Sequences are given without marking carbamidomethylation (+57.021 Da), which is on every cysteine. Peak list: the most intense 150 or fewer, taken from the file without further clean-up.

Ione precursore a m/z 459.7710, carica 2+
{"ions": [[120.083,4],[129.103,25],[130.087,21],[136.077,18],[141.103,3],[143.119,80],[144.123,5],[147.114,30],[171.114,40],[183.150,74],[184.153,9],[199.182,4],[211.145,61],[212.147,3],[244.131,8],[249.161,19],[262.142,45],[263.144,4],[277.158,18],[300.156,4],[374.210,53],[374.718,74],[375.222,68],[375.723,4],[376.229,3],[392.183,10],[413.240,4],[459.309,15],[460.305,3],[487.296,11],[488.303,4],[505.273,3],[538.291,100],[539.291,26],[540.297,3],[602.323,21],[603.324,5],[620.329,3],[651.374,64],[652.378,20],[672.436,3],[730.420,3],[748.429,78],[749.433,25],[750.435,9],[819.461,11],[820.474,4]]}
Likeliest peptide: VAPLYLDK [near certain]
Modifications: none; Chemical formula: C44H71N9O12; Explained intensity: 96%; Backbone bonds with an ion: 6 of 7; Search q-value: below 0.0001; Neutral mass: 917.527 Da; Order not fixed by the main ion series: Y5-L6
Assignments:
y1 147.114
y2 262.142
y4 538.291
y5 651.374
y6 748.429
y6^2 374.718
y7 819.461
b2 171.114
y1-H2O 129.103
y1-NH3 130.087
y2-H2O 244.131
y6-H2O 730.420
a2 143.119
int(PL-CO) 183.150
int(PL) 211.145
int(LY-CO) 249.161
int(LY) 277.158
int(PLY) 374.210
int(YLD) 392.183
int(PLYL) 487.296
int(LYLD) 505.273
int(PLYLD) 602.323
immonium Y 136.077
a2 M+1 144.123
int(PL-CO) M+1 184.153
int(PL) M+1 212.147
y2 M+1 263.144
y6^2 M+1 375.222
y6^2 M+2 375.723
int(PLYL) M+1 488.303
y4 M+1 539.291
y4 M+2 540.297
int(PLYLD) M+1 603.324
y5 M+1 652.378
y6 M+1 749.433
y6 M+2 750.435

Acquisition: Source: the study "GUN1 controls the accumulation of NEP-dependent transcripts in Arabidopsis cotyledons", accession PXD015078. The biological material was derived from Arabidopsis thaliana. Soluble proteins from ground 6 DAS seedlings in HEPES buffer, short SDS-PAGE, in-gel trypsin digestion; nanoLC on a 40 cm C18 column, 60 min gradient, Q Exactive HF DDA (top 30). Sample details: strain: Col-0; genotype: wild type; material: seedlings (cotyledons); treatment: lincomycin; time: 6 days after sowing; extract: soluble protein fraction. The digest was prepared with trypsin.